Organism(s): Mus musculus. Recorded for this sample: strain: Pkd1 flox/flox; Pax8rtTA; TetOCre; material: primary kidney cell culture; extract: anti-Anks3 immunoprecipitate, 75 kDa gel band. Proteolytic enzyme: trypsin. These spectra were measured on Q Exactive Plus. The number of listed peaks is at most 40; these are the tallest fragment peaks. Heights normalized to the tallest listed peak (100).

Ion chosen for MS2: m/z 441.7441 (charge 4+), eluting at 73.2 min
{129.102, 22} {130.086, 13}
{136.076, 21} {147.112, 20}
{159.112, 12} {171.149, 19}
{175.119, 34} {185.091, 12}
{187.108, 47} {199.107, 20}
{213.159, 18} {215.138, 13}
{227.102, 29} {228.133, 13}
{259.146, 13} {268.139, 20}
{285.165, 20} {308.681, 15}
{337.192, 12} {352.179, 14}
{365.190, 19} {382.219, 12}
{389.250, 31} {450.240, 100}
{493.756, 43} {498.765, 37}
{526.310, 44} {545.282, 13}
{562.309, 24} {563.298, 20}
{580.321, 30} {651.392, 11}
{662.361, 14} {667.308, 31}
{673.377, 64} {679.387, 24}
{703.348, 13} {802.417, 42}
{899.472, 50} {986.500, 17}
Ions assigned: {"175.119": "y1", "389.250": "y3", "526.310": "y4", "673.377": "y5", "337.192": "y5++", "802.417": "y6", "899.472": "y7", "450.240": "y7++", "986.500": "y8", "493.756": "y8++", "285.165": "b2", "382.219": "b3", "580.321": "b5", "679.387": "b6", "268.139": "b2-NH3", "365.190": "b3-NH3", "562.309": "b5-H2O", "563.298": "b5-NH3", "662.361": "b6-NH3", "651.392": "a6", "159.112": "internal-VS-CO", "185.091": "internal-SP", "187.108": "internal-VS", "199.107": "internal-PT", "215.138": "internal-TL", "227.102": "internal-PE"}
Top hit: QRPPTVVSPEFHTLR (confident, 99%)
Modifications: none
Calculated monoisotopic mass: 1762.9479 Da
Precursor error: -0.3 ppm
Explained intensity: 75%
Backbone bonds with an ion: 11 of 14
Source protein: Protein Hook homolog 2 (Hook2, Q7TMK6)
Location: 616-630
Neutral mass: 1762.947 Da
Order not shown by the fragments: Q1-R2, P4-T5, T13-L14